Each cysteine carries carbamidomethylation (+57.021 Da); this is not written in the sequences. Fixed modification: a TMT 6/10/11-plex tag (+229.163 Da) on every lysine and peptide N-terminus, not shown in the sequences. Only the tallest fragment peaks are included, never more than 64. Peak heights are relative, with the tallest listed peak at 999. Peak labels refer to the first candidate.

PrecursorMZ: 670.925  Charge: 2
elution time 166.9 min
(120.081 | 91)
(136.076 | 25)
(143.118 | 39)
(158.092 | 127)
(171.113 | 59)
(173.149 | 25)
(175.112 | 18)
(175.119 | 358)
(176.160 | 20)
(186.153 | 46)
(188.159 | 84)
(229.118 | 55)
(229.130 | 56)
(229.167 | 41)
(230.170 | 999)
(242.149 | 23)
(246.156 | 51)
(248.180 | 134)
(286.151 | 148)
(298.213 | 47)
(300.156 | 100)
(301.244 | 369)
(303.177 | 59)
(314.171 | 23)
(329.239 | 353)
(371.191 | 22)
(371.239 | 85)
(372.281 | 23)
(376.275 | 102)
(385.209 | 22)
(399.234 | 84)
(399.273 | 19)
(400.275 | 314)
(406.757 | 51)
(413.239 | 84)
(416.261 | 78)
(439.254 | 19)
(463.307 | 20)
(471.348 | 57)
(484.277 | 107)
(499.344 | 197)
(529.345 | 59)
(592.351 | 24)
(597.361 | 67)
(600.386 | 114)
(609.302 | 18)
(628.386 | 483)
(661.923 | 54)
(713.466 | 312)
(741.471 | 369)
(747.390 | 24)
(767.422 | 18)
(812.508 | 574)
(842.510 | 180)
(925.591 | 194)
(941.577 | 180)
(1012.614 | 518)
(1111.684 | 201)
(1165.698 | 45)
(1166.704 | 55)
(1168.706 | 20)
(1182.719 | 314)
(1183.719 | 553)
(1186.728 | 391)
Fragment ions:
175.119 y1+
246.156 y2+
303.177 y3+
416.261 y4+
529.345 y5+
600.386 y6+
713.466 y7+
842.510 y8+
941.577 y9+
1012.614 y10+
329.239 b1+
400.275 b2+
499.344 b3+
628.386 b4+
741.471 b5+
812.508 b6+
925.591 b7+
158.092 y1-NH3+
229.130 y2-NH3+
286.151 y3-NH3+
399.234 y4-NH3+
301.244 a1+
372.281 a2+
471.348 a3+
661.923 prec-H2O++
143.118 int AV-CO
171.113 int AV
229.118 int VE
242.149 int LGA
298.213 int LAL
300.156 int AVE
314.171 int ELA
413.239 int AVEL
230.170 whole tag
Peptide candidates:
* VAVELALLGAR [0.99]
PTMs: only the fixed ones
Cleavages seen: 10 of 10
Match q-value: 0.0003
Source protein: [F-actin]-monooxygenase MICAL1 (MICAL1, Q8TDZ2)
Organism: Homo sapiens
Neutral mass: 1339.835 Da

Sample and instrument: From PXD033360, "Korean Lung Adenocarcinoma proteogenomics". Species: Homo sapiens. The sample: material: lung tissue; clinical group: never-smoker lung adenocarcinoma without EGFR or ALK alteration; extract: tryptic peptides, high-pH reversed-phase fraction, global proteome; fraction: 20. Protease used: trypsin. Instrument used: Q Exactive. Fragmentation used: HCD.